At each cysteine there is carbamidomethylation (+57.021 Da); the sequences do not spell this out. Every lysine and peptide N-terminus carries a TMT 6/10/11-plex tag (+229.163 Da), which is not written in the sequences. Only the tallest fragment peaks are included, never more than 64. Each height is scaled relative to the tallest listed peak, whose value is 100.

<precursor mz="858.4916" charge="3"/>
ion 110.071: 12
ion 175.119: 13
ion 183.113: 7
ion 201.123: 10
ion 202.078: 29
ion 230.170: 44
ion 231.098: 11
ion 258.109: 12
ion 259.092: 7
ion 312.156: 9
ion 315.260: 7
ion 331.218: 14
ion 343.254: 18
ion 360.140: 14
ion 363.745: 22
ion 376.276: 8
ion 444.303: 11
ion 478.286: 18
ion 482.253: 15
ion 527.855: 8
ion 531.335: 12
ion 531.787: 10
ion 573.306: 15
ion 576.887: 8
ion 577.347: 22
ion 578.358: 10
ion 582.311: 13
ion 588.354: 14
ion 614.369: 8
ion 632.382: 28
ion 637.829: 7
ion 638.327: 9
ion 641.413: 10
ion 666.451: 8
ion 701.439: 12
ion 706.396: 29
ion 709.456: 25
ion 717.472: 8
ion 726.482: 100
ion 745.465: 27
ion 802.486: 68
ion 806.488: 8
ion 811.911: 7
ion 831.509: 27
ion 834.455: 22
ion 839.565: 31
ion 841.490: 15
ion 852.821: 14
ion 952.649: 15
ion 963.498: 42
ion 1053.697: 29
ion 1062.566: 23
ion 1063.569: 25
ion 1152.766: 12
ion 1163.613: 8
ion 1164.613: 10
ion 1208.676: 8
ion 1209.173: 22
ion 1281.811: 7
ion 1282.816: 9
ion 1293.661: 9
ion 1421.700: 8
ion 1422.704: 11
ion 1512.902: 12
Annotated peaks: y1+ = 175.119, y4+ = 726.482, y4++ = 363.745, y5+ = 839.565, y6+ = 952.649, y7+ = 1053.697, y8+ = 1152.766, y8++ = 576.887, y9+ = 1281.811, y9++ = 641.413, b1+ = 331.218, b2+ = 478.286, b4+ = 706.396, b5+ = 834.455, b6+ = 963.498, b7+ = 1062.566, b8+ = 1163.613, b10+ = 1421.700, y4-NH3+ = 709.456, p-NH3+++ = 852.821, int VT-H2O = 183.113, int VT = 201.123, int TE = 231.098, int EQ = 258.109, int EE = 259.092, int TEE = 360.140, whole tag = 230.170, b7+ isotope = 1063.569, b8+ isotope = 1164.613, y9+ isotope = 1282.816, b10+ isotope = 1422.704
Call: TFVEQEVTEEVTIIPPKR
Assignment confidence: 0.99
Molecular formula: C111[13C]8H195N25[15N]2O35; Calculated monoisotopic mass: 2572.4518 Da; Error: +0.5 ppm; Intensity explained: 55%; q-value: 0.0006; Stretches of unproven order: V3-E4, P15-K17

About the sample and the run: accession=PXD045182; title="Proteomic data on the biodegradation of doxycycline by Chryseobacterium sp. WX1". The sample was prepared from Chryseobacterium sp. P567. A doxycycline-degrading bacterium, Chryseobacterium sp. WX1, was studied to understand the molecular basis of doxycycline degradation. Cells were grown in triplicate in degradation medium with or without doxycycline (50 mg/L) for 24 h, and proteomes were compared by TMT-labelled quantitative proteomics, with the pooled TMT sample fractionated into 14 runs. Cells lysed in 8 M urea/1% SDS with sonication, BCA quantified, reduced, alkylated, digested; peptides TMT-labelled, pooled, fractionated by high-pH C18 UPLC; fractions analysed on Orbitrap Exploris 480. Digestion enzyme: trypsin. Instrument: Orbitrap Exploris 480 (fragmentation by HCD).